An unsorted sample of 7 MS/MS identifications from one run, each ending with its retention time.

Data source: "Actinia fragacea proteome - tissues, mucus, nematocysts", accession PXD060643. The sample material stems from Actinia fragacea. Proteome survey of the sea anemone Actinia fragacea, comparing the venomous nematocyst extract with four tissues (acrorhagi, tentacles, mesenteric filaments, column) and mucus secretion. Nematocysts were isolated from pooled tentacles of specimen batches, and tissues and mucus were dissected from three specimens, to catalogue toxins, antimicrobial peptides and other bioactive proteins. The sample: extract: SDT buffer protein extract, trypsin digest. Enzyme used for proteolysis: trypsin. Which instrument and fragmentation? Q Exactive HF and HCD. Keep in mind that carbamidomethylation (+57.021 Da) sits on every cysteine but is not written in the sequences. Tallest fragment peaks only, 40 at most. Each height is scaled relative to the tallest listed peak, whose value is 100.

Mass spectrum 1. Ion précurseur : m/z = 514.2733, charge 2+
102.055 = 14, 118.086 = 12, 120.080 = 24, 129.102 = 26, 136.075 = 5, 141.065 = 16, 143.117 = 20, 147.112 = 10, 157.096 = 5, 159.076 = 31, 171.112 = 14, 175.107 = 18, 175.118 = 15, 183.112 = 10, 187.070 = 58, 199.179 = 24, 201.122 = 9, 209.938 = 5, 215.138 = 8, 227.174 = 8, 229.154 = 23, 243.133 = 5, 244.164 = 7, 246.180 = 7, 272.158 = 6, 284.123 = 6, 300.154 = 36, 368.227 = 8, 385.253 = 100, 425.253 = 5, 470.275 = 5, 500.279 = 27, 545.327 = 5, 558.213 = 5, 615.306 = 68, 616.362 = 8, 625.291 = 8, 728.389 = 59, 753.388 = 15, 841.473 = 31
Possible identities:
#1 GELLDDPLR, 99%
Fragment ions: 175.118 = y1, 385.253 = y3, 500.279 = y4, 615.306 = y5, 728.389 = y6, 841.473 = y7, 187.070 = b2, 300.154 = b3, 368.227 = y3-NH3, 159.076 = a2, 272.158 = a3, 199.179 = int LL-CO, 215.138 = int EL-CO, 227.174 = int LL, 243.133 = int EL, 102.055 = E immonium
Retention time: 43.7 min

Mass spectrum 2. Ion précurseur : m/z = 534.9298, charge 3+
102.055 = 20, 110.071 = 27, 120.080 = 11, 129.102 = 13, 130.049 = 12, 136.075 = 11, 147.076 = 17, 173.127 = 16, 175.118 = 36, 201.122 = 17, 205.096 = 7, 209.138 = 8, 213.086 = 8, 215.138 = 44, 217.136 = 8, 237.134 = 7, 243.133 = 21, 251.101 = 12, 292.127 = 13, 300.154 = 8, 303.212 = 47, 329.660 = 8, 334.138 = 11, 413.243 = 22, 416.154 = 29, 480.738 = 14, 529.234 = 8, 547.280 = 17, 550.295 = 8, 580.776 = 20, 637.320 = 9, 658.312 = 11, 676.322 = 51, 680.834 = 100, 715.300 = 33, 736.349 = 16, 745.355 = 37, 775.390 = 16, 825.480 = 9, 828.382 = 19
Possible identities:
#1 DYHIGELVEEDKR, 99%
Fragment ions: 175.118 = y1, 303.212 = y2, 547.280 = y4, 676.322 = y5, 775.390 = y6, 416.154 = b3, 529.234 = b4, 715.300 = b6, 828.382 = b7, 658.312 = y5-H2O, 329.660 = y5-H2O²⁺, 251.101 = a2, 215.138 = int EL-CO, 243.133 = int EL, 300.154 = int IGE, 102.055 = E immonium, 110.071 = H immonium, 136.075 = Y immonium
Retention time: 33.1 min

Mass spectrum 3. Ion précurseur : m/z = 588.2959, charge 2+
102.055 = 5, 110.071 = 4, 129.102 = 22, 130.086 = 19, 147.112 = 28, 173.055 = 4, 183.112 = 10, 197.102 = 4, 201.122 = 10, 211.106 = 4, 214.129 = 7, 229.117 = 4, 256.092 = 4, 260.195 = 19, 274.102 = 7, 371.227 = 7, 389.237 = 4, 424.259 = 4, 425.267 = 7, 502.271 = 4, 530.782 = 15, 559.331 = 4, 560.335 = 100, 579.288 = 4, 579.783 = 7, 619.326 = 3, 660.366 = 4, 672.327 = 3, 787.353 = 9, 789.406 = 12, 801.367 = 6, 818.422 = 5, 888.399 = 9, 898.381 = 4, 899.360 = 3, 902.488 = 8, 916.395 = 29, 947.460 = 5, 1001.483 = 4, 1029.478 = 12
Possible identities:
#1 EVEAQETELK, 90%
Fragment ions: 147.112 = y1, 260.195 = y2, 389.237 = y3, 619.326 = y5, 818.422 = y7, 947.460 = y8, 229.117 = b2, 1029.478 = b9, 129.102 = y1-H2O, 130.086 = y1-NH3, 371.227 = y3-H2O, 211.106 = b2-H2O, 898.381 = b8-H2O, 899.360 = b8-NH3, 102.055 = a1, 201.122 = a2, 579.288 = precursor-H2O²⁺
Retention time: 18.3 min

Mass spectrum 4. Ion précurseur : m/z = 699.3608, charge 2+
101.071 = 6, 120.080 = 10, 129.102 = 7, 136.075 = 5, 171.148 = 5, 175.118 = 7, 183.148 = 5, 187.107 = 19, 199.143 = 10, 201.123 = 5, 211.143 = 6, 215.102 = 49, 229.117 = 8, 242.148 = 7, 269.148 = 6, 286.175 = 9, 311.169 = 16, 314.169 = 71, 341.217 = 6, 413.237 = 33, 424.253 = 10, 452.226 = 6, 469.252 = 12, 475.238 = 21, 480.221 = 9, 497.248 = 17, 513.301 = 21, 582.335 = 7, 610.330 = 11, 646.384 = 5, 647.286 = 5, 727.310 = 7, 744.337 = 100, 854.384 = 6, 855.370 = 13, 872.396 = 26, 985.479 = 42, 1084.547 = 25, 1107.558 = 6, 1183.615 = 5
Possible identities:
#1 DVVVLQPGDWNR, 99%
Fragment ions: 175.118 = y1, 475.238 = y3, 647.286 = y5, 744.337 = y6, 872.396 = y7, 985.479 = y8, 1084.547 = y9, 1183.615 = y10, 215.102 = b2, 314.169 = b3, 413.237 = b4, 727.310 = y6-NH3, 854.384 = y7-H2O, 855.370 = y7-NH3, 187.107 = a2, 286.175 = a3, 171.148 = int VV-CO, 199.143 = int VV, 242.148 = int LQ, 341.217 = int VLQ, 101.071 = Q immonium
Retention time: 54.6 min

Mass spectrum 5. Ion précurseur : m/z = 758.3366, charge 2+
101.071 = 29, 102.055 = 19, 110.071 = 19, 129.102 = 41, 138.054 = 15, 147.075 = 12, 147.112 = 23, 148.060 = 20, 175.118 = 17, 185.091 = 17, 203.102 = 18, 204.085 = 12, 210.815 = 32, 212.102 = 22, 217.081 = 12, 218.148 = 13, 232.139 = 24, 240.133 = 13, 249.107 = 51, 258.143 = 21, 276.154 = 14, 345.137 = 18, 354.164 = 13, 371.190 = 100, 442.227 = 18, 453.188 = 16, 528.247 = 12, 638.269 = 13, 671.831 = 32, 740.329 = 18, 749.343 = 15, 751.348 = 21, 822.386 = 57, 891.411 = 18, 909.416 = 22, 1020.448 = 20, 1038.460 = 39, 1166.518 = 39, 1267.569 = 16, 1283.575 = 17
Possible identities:
#1 MPSHGQLASEQTTE, 99%
Fragment ions: 148.060 = y1, 249.107 = y2, 453.188 = b4, 638.269 = b6, 751.348 = b7, 822.386 = b8, 909.416 = b9, 1038.460 = b10, 1166.518 = b11, 1267.569 = b12, 891.411 = b9-H2O, 1020.448 = b10-H2O, 345.137 = int SEQ, 101.071 = Q immonium, 102.055 = E immonium, 110.071 = H immonium
Retention time: 18.7 min

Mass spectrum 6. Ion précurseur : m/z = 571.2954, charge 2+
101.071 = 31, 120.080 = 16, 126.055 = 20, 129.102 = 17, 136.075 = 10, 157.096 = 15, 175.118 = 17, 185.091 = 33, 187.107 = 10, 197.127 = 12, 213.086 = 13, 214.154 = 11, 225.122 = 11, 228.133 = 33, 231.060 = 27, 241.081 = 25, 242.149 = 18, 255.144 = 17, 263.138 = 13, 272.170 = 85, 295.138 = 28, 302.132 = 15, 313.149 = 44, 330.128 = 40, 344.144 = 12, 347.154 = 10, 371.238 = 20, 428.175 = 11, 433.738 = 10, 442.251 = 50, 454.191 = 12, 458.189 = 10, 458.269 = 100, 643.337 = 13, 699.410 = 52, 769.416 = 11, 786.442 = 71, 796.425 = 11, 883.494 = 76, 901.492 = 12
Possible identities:
#1 [Acetyl]-TDPSQISVPR, 99%
Fragment ions: 175.118 = y1, 272.170 = y2, 371.238 = y3, 458.269 = y4, 699.410 = y6, 786.442 = y7, 883.494 = y8, 442.251 = y8²⁺, 255.144 = y2-NH3, 769.416 = y7-NH3, 433.738 = y8-NH3²⁺, 241.081 = b2-H2O, 157.096 = int PS-CO, 185.091 = int PS, 187.107 = int SV, 197.127 = int VP, 213.086 = int DP, 214.154 = int QI-CO, 242.149 = int QI, 295.138 = int PSQ-H2O, 313.149 = int PSQ, 428.175 = int DPSQ, 101.071 = Q immonium
Retention time: 42.8 min

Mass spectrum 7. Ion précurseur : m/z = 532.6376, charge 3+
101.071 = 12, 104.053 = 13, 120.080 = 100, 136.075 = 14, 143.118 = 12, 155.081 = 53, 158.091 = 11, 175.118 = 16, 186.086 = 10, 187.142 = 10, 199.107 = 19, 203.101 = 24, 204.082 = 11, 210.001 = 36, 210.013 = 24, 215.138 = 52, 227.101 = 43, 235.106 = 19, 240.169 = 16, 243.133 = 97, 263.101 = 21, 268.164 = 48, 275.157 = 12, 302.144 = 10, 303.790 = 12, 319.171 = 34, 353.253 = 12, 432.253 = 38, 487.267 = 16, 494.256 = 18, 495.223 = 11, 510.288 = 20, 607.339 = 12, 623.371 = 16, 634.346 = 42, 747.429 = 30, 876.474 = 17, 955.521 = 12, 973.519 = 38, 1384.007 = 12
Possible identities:
#1 LEIPGLPELTTIGSR, 99%
Fragment ions: 175.118 = y1, 319.171 = y3, 432.253 = y4, 634.346 = y6, 747.429 = y7, 876.474 = y8, 973.519 = y9, 487.267 = y9²⁺, 243.133 = b2, 510.288 = b5, 623.371 = b6, 158.091 = y1-NH3, 302.144 = y3-NH3, 955.521 = y9-H2O, 215.138 = a2, 155.081 = int PG, 199.107 = int PE-CO, 203.101 = int TT, 227.101 = int PE, 268.164 = int IPG, 494.256 = int PGLPE, 607.339 = int PGLPEL
Retention time: 74.4 min